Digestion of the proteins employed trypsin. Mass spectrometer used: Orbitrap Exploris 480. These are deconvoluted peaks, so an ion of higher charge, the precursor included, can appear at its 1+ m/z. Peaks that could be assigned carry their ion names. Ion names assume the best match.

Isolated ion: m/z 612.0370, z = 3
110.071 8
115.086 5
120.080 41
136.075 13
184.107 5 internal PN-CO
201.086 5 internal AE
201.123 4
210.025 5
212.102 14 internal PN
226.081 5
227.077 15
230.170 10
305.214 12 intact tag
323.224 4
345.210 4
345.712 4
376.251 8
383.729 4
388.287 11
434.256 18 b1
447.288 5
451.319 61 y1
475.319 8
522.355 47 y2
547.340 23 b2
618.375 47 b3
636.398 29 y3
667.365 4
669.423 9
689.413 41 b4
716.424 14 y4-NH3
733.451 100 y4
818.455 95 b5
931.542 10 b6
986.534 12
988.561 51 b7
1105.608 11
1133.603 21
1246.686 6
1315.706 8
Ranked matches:
* (+304.21)-EIAAEIGLPNAK(+304.21) (confidence 99%)
PTMs: a TMTpro tag on the N-terminus and a TMTpro tag on K12
Precursor mass error: +1.9 ppm
Share of listed intensity explained: 72%
Bonds covered: 11 of 11
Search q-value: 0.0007
Observed mass: 1833.089 Da